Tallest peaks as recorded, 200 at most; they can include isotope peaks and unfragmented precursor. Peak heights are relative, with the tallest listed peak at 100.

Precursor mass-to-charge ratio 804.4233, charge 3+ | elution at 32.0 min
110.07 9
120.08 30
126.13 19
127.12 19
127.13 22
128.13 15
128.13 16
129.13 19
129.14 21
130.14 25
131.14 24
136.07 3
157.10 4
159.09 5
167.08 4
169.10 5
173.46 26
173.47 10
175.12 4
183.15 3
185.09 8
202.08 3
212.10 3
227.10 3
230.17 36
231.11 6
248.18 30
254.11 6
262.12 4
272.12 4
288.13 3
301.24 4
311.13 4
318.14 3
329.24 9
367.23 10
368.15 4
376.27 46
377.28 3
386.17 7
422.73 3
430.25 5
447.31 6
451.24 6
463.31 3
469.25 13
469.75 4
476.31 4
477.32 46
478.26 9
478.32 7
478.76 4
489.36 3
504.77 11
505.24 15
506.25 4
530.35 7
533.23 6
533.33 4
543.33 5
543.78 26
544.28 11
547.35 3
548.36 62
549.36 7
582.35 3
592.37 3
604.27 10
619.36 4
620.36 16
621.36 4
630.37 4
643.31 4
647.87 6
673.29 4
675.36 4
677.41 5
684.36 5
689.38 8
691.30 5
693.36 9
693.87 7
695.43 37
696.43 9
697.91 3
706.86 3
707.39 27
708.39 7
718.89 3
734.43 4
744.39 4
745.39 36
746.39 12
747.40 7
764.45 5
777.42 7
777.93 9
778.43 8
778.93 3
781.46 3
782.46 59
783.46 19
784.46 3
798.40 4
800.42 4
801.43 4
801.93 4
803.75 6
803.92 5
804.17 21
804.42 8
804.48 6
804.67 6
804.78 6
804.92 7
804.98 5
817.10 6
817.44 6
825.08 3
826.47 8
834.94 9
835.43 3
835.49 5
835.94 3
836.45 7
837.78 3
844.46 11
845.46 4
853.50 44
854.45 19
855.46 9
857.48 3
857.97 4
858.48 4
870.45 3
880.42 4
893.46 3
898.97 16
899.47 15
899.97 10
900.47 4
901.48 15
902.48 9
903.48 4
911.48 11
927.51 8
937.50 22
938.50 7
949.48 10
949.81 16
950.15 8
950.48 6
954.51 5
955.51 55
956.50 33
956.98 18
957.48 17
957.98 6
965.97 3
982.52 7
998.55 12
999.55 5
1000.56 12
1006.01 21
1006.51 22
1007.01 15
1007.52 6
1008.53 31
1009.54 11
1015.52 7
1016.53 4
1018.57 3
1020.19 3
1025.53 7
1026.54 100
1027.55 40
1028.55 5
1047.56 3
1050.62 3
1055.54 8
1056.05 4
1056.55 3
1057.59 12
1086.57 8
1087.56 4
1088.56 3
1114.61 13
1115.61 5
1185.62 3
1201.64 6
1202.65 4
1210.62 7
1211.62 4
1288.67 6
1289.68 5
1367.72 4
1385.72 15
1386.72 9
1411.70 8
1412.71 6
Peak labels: y1 = 376.27 | y2 = 477.32 | y3 = 548.36 | y4 = 695.43 | y5 = 782.46 | y6 = 853.50 | y7 = 1000.56 | y8 = 1057.59 | y9 = 1114.61 | y10 = 1201.64 | y11 = 1288.67 | y12 = 1385.72 | y12^2 = 693.36 | b1 = 329.24 | b2 = 476.31 | b3 = 533.33 | b4 = 620.36 | b5 = 707.39 | b7 = 955.51 | b8 = 1026.54 | b10 = 1210.62 | b13 = 1411.70 | y3-18 = 530.35 | y5-18 = 764.45 | y6-18 = 835.49 | y12-18 = 1367.72 | y12-18^2 = 684.36 | b5-18 = 689.38 | b6-18 = 836.45 | b7-18 = 937.50 | b8-18 = 1008.53 | a1 = 301.24 | a4 = 592.37 | a7 = 927.51 | a8 = 998.55 | int(PS-28) = 157.10 | int(PS-18) = 167.08 | int(AP) = 169.10 | int(PS) = 185.09 | int(SGG) = 202.08 | int(PSS-18) = 254.11 | int(GGF) = 262.12 | int(PSS) = 272.12 | int(PSSGG) = 386.17 | int(PSSGGF) = 533.23 | F immonium = 120.08 | whole tag = 230.17 | tag reporter = 126.13 | tag reporter = 127.12 | tag reporter = 127.13 | tag reporter = 128.13 | tag reporter = 128.13 | tag reporter = 129.13 | tag reporter = 129.14 | tag reporter = 130.14 | tag reporter = 131.14 | y1 iso1 = 377.28 | y2 iso1 = 478.32 | y3 iso1 = 549.36 | b4 iso1 = 621.36 | y12^2 iso1 = 693.87 | y4 iso1 = 696.43 | b5 iso1 = 708.39 | y5 iso1 = 783.46 | y5 iso2 = 784.46 | b7-18 iso1 = 938.50 | a8 iso1 = 999.55 | b8-18 iso1 = 1009.54 | b8 iso1 = 1027.55 | b8 iso2 = 1028.55 | y9 iso1 = 1115.61 | y10 iso1 = 1202.65 | b10 iso1 = 1211.62 | y11 iso1 = 1289.68 | y12 iso1 = 1386.72 | b13 iso1 = 1412.71
Proposed peptide: (tmt)-VFGSSFTAPSSGGFASFATK(tmt) (confidence 0.99)
PTMs: a TMT 6/10/11-plex tag on the N-terminus and a TMT 6/10/11-plex tag on K20; Elemental formula: C106[13C]8H169N23[15N]2O32; Mass error: -3.9 ppm; Intensity explained: 56%; Bonds covered: 18 of 19; Taxon: Chaetomium thermophilum; Observed mass: 2410.248 Da; Order not shown by the fragments: F6-T7

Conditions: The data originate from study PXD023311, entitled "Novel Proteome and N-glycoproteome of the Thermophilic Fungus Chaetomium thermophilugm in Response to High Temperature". Source species: Thermochaetoides thermophila. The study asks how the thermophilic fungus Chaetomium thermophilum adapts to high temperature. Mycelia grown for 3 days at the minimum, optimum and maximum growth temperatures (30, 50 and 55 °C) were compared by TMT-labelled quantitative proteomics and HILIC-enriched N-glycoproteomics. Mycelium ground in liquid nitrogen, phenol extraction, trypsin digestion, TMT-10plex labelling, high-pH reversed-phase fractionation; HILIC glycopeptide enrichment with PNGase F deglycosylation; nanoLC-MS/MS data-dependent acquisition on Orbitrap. Peptides were produced with trypsin as the protease. MS instrument: Q Exactive Plus | fragmentation: HCD.